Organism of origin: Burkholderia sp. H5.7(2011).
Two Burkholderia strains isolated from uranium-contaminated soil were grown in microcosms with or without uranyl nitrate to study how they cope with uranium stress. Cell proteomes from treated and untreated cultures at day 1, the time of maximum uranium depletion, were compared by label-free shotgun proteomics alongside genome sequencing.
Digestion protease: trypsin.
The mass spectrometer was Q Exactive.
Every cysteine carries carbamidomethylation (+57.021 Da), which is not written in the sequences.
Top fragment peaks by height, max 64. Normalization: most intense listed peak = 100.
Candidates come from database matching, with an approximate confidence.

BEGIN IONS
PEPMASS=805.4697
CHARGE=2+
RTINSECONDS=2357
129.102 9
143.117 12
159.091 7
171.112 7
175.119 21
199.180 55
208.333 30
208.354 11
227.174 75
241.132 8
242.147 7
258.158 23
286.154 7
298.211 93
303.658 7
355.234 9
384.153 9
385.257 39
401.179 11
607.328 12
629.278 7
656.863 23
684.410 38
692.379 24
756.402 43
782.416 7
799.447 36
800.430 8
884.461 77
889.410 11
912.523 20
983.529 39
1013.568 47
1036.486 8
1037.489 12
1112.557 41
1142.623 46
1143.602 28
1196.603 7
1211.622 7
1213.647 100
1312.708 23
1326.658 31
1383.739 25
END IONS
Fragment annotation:
y11: 1213.647
b3: 298.211
b2: 227.174
a2: 199.180
y9: 1013.568
y10: 1142.623
y3: 385.257
y6: 684.410
y7: 799.447
y13: 1383.739
y13^2+: 692.379
y12: 1312.708
y12^2+: 656.863
y1: 175.119
y8: 912.523
AV-28 internal: 143.117
y11^2+: 607.328
LAVA internal: 355.234
y7-17: 782.416
AV internal: 171.112
AVA internal: 242.147
Peptide: LLAVAETIDNGKPLR (prob. 99%)
Mods: none
Formula: C71H124N20O22
Share of listed intensity explained: 62%
Backbone bonds with an ion: 10 of 14
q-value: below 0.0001
Precursor neutral mass: 1608.925 Da